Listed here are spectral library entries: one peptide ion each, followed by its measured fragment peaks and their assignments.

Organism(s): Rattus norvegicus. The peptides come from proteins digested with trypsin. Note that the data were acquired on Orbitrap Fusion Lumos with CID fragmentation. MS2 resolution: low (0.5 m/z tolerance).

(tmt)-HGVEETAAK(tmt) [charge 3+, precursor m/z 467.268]
    175.14 / 2
    248.19 / 2
    259.58 / 1
    304.22 / 9
    310.23 / 4 y4²⁺
    326.73 / 6 b4²⁺
    375.01 / 2
    376.28 / 26 y1
    377.25 / 4 y1+i
    391.32 / 18 b5²⁺
    395.43 / 1
    417.28 / 1
    418.55 / 1
    419.83 / 3
    423.88 / 7
    427.92 / 2
    430.42 / 1
    432.17 / 3
    432.82 / 100 b6-H2O²⁺
    433.96 / 1
    439.41 / 1
    441.79 / 47 b6²⁺
    446.26 / 4
    447.26 / 66 y2
    448.22 / 8 y2+i
    452.61 / 2
    454.27 / 1
    455.34 / 10
    458.28 / 2
    461.33 / 55 parent-H2O³⁺
    477.38 / 25 b7²⁺
    490.43 / 1
    503.82 / 3 b8-H2O²⁺
    512.18 / 1
    512.91 / 33 b8²⁺
    517.41 / 1
    518.30 / 20 y3
    519.28 / 3 y3+i
    523.34 / 6 b3
    524.30 / 4
    548.22 / 1
    602.35 / 1
    612.35 / 1
    619.35 / 5 y4
    630.38 / 11
    652.36 / 3 b4
    653.32 / 1 b4+i
    759.37 / 3
    776.36 / 1
    777.39 / 2
    781.44 / 4 b5
    782.41 / 1 b5+i
    882.45 / 1 b6
Conf.: very strong